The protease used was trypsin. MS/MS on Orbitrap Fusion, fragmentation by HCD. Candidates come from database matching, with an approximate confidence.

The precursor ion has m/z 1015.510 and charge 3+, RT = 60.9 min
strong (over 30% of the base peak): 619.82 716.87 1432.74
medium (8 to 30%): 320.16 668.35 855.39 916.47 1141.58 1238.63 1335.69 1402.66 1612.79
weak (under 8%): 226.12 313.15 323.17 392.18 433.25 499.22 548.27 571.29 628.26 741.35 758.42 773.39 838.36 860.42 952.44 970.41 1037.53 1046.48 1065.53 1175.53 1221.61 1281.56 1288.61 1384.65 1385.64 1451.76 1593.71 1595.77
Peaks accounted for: 916.47 -> y7, 1141.58 -> y9, 571.29 -> y9++, 1238.63 -> y10, 619.82 -> y10++, 1335.69 -> y11, 668.35 -> y11++, 1432.74 -> y12, 716.87 -> y12++, 320.16 -> b3, 433.25 -> b4, 548.27 -> b5, 773.39 -> b7, 860.42 -> b8, 1046.48 -> b10, 1175.53 -> b11, 1288.61 -> b12, 1402.66 -> b13, 1612.79 -> b15, 1221.61 -> y10-NH3, 1384.65 -> b13-H2O, 1385.64 -> b13-NH3, 1595.77 -> b15-NH3, 226.12 -> internal-PQ, 313.15 -> internal-PQS, 323.17 -> internal-PPQ, 392.18 -> internal-YLD, 499.22 -> internal-PQSGE, 628.26 -> internal-PQSGEE
Ranked matches:
#1 GVYLDPQSGEELNPIPPPPQPYQQQPR (confident)
Monoisotopic mass: 3043.5039 Da
Intensity explained: 89%
Bond coverage: 14 of 26
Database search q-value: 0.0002
Residues whose order the peaks leave open: G1-Y3, P6-Q7, G9-E10, P14-I15, P19-Q20, P21-R27